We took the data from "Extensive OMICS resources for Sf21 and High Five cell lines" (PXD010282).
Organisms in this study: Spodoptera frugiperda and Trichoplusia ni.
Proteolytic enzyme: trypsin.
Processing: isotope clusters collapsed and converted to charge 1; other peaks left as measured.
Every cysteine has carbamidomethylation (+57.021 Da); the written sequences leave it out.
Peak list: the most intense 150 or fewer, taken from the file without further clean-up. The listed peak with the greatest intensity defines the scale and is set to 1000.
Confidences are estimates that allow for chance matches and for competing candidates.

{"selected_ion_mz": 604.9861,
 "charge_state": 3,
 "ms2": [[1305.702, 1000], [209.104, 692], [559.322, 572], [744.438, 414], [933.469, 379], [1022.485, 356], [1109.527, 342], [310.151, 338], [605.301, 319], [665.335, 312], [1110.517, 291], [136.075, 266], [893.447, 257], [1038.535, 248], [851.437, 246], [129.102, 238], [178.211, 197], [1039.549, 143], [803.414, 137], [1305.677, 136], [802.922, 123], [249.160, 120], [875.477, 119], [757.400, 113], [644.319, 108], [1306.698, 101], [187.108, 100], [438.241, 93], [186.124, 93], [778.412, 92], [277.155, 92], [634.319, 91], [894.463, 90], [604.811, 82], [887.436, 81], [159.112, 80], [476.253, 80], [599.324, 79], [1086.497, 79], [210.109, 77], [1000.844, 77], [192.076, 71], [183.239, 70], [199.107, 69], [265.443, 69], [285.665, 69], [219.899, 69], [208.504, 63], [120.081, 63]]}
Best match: AHTPTPGIYMGKPTVSR (confidence 90%)
Modifications: none; Error: +0.7 ppm; Explained intensity: 51%; Bonds covered: 7 of 16; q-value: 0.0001; Observed mass: 1811.936 Da
Fragment annotation: imm. Y = 136.075, internal-VS-CO = 159.112, internal-GK = 186.124, internal-VS = 187.108, internal-TP = 199.107, b2+ = 209.104, b2+ isotope = 210.109, internal-IY-CO = 249.160, internal-IY = 277.155, b3+ = 310.151, y8++ = 438.241, y5+ = 559.322, b7-H2O+ = 644.319, y7+ = 744.438, b8-H2O+ = 757.400, y15++ = 802.922, y8+ = 875.477, y9+ = 1038.535, y12+ = 1305.702, y12+ isotope = 1306.698